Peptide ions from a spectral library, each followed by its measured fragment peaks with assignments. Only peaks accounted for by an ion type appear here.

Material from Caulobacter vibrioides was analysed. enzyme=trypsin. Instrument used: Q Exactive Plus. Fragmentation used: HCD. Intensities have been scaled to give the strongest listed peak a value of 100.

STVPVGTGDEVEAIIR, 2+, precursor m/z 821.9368
1159.595 | 100% <y11>
678.362 | 98% <y13²⁺>
169.133 | 83% <int. VP-CO>
1355.716 | 62% <y13>
197.128 | 37% <int. VP>
1001.524 | 29% <y9>
270.144 | 24% <b3-H2O>
1102.580 | 20% <y10>
171.076 | 17% <b2-H2O>
669.360 | 17% <y13-H2O²⁺>
1258.653 | 16% <y12>
254.150 | 13% <int. PVG>
189.087 | 13% <b2>
175.119 | 12% <y1>
472.326 | 11% <y4>
829.477 | 10% <y7>
700.436 | 9% <y6>
355.197 | 7% <int. PVGT>
727.898 | 5% <y14²⁺>
1141.580 | 5% <y11-H2O>
601.367 | 5% <y5>
385.209 | 4% <b4>
571.295 | 4% <y11-H2O²⁺>
401.289 | 3% <y3>
288.202 | 3% <y2>
161.091 | 2% <a2>
Est. probability: 0.99